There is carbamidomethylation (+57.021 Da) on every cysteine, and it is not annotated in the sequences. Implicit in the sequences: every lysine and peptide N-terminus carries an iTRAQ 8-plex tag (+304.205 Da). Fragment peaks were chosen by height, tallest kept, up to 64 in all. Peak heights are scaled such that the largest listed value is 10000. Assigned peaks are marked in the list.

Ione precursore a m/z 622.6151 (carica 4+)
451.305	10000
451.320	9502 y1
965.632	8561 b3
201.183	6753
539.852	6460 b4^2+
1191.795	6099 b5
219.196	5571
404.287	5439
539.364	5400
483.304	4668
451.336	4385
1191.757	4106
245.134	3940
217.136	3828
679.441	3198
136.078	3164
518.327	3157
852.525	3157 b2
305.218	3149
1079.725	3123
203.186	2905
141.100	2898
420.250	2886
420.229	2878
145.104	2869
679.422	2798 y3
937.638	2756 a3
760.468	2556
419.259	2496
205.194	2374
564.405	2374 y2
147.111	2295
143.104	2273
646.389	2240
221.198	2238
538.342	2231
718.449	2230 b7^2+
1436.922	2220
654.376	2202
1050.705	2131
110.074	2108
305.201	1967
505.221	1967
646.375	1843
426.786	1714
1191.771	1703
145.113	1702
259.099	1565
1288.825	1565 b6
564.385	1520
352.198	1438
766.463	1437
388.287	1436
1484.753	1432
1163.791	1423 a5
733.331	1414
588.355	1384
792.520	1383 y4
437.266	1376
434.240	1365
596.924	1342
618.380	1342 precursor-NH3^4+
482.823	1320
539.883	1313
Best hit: DKLILPFMELDIK
Certainty: confident
PTMs: only the fixed ones; Bonds covered: 10 of 12; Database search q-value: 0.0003; Organism: Arachis hypogaea

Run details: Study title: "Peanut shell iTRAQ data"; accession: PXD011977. This sample is of Arachis hypogaea origin. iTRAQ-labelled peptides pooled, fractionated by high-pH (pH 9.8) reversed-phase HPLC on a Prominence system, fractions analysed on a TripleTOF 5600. Conditions of this sample: run type: fraction series; material: shell; extract: high-pH reversed-phase peptide fraction; itraq channels: mixed treatment conditions. Proteins were cut into peptides with trypsin. Analysis was carried out on TripleTOF 5600.